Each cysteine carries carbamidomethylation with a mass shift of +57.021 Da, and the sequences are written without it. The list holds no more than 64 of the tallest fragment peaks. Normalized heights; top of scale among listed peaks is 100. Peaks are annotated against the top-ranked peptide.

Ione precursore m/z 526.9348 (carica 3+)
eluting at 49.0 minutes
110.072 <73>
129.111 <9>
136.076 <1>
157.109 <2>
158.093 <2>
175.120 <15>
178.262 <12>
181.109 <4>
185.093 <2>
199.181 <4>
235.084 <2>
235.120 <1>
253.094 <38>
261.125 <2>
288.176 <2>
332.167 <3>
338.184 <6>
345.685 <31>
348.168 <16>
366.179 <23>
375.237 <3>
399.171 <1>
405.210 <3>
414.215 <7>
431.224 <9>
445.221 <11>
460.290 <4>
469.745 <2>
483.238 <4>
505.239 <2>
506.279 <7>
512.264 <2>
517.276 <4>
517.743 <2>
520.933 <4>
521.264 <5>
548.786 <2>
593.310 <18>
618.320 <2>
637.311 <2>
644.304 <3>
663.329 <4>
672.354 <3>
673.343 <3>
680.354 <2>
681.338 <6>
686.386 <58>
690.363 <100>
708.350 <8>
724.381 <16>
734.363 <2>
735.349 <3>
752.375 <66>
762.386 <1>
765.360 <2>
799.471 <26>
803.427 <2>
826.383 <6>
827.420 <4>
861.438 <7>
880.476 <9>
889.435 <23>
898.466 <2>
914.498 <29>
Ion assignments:
175.120: y1 +R
375.237: y3 +TV
506.279: y4 +M
593.310: y5 +S
690.363: y6 +P
345.685: y6++
827.420: y7 +H
414.215: y7++
898.466: y8 +A
548.786: y10++ +PT
483.238: b3 +RYY
681.338: b5 +PT
752.375: b6 +A
889.435: b7 +H
445.221: b7++
157.109: y1-H2O
158.093: y1-NH3
672.354: y6-H2O
673.343: y6-NH3
405.210: y7-H2O++
663.329: b5-H2O
332.167: b5-H2O++
734.363: b6-H2O
735.349: b6-NH3
644.304: b11-H2O++
724.381: a6
861.438: a7
520.933: prec-H2O+++
521.264: prec-NH3+++
185.093: int. PS
235.120: int. HP
261.125: int. YP
110.072: immonium H
136.076: immonium Y
Sequence: RYYPTAHPSMTVR
Conf.: 0.99
Theoretical neutral mass: 1577.7773 Da; Share of listed intensity explained: 60%; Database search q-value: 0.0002; Observed mass: 1577.783 Da; Residues whose order the peaks leave open: R1-Y3, P4-T5, T11-V12
Another precursor seems to contribute: HDIPETLAR, charge 2, m/z 526.28; its peaks: b2 253.094, b3 366.179, y4 460.290, y6 686.386, y7 799.471, y8 914.498

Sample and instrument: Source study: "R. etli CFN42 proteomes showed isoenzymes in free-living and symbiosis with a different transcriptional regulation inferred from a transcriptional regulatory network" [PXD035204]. Derived from Rhizobium etli CFN 42. The sample: strain: CFN42; material: bacteroids from root nodules; setting: symbiosis with Phaseolus vulgaris; time: 18 days post-inoculation. The digesting enzyme was trypsin. Setup: LTQ, HCD.